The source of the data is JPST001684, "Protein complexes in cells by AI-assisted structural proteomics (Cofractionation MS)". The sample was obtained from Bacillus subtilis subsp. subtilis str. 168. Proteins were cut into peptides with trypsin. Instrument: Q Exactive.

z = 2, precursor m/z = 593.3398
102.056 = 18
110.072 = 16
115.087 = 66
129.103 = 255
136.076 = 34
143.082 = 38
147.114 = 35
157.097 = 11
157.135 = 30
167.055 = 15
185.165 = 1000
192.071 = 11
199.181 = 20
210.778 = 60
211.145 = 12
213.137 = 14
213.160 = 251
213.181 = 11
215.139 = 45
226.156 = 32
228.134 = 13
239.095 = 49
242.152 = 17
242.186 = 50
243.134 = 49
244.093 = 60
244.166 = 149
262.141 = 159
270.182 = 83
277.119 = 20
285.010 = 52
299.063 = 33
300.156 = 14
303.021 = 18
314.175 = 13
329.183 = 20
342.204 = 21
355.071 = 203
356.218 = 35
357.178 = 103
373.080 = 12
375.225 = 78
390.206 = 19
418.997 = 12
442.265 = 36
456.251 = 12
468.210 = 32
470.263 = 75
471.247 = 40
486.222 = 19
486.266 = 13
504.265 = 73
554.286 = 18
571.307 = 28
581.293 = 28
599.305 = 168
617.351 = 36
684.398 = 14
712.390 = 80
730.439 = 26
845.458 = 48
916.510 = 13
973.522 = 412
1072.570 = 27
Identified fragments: 262.14 = y2 +KD, 375.23 = y3 +I, 504.27 = y4 +E, 617.35 = y5 +I, 730.44 = y6 +L, 845.46 = y7 +D, 916.51 = y8 +A, 973.52 = y9 +G, 213.16 = b2 +LV, 270.18 = b3 +G, 456.25 = b5 +AD, 185.17 = a2, 242.19 = a3, 129.10 = internal VG-CO, 157.10 = internal VG, 215.14 = internal IE-CO, 228.13 = internal VGA, 243.13 = internal IE, 244.09 = internal GAD, 300.16 = internal ADL, 342.20 = internal DLI, 356.22 = internal LIE, 357.18 = internal GADL, 471.25 = internal DLIE, 102.06 = imm. E
Potential peptides:
* LVGADLIEIKD [firm]
Theoretical neutral mass: 1184.6653 Da | Error: -0.2 ppm | Matched intensity: 65% | Backbone bonds with an ion: 8 of 10 | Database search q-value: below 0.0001 | From protein: DNA polymerase III subunit tau (dnaX, P09122) | Order taken from the database: L1-V2, K10-D11